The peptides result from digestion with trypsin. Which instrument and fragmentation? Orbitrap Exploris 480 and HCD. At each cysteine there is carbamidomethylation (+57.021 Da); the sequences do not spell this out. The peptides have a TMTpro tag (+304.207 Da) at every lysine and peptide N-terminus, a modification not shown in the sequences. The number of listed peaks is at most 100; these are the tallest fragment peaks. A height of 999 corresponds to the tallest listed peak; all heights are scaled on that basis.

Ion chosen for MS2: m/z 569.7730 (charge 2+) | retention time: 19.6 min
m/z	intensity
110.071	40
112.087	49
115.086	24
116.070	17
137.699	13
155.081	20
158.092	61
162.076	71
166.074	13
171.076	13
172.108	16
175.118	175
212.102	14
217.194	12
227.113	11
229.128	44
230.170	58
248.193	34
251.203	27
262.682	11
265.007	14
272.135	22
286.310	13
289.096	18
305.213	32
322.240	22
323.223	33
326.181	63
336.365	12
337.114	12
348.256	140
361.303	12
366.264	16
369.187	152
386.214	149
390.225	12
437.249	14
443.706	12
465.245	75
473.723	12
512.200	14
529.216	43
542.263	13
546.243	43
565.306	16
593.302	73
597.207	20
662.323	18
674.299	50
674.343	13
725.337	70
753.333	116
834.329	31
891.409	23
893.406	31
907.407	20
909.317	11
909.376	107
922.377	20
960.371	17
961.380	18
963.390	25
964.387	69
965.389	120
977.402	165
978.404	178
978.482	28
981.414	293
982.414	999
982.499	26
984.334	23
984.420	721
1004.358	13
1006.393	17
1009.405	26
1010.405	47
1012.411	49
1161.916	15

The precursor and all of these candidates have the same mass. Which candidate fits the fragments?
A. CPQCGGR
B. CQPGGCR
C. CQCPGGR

Answer: C (CQCPGGR).

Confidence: 0.95
Fragment ions: y1 at 175.118, y4 at 386.214, y5 at 546.243, y6 at 674.299, b1 at 465.245, b2 at 593.302, b3 at 753.333, b5 at 907.407, y1-NH3 at 158.092, y3-NH3 at 272.135, y4-NH3 at 369.187, y5-NH3 at 529.216, a1 at 437.249, a2 at 565.306, a3 at 725.337, internal PGG at 212.102, imm. R-NH3 at 112.087, cleaved tag at 305.213